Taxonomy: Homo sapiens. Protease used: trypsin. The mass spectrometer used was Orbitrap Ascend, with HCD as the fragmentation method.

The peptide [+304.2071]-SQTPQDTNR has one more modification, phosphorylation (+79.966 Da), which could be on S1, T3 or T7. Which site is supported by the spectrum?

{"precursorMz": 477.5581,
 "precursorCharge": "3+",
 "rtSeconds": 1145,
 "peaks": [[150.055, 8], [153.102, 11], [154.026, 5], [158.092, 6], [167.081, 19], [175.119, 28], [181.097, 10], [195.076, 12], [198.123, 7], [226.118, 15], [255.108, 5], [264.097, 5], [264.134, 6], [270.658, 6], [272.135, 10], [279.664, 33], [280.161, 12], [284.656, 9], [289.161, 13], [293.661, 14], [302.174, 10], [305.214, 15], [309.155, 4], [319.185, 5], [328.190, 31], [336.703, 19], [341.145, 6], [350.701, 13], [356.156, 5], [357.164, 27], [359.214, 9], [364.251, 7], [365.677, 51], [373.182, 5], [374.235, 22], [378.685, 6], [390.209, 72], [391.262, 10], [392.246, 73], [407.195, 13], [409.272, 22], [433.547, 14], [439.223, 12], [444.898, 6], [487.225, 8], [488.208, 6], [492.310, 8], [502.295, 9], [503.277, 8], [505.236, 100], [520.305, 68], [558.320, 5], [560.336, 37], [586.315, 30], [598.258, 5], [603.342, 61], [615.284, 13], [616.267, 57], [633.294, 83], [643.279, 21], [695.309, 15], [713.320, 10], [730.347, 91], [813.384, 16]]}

Supporting ion data: b1 at 392.246 and b2 at 520.305. Fit: T3, not S1. Ion(s) y4 at 505.236, y5 at 633.294 and y6 at 730.347: match for T3, no match for T7. The position is T3, as in [+304.2071]-SQT[+79.9663]PQDTNR.

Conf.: near certain
Marked peaks: 175.119 [y1] | 289.161 [y2] | 390.209 [y3] | 505.236 [y4] | 633.294 [y5] | 730.347 [y6] | 365.677 [y6^2] | 392.246 [b1] | 520.305 [b2] | 158.092 [y1-NH3] | 272.135 [y2-NH3] | 373.182 [y3-NH3] | 487.225 [y4-H2O] | 488.208 [y4-NH3] | 615.284 [y5-H2O] | 616.267 [y5-NH3] | 713.320 [y6-NH3] | 357.164 [y6-NH3^2] | 813.384 [y7-H3PO4] | 407.195 [y7-H3PO4^2] | 502.295 [b2-H2O] | 503.277 [b2-NH3] | 603.342 [b3-H3PO4] | 364.251 [a1] | 492.310 [a2] | 444.898 [prec-H3PO4^3] | 198.123 [int(PQ-CO)] | 226.118 [int(PQ)] | 341.145 [int(PQD)] | 305.214 [cleaved tag]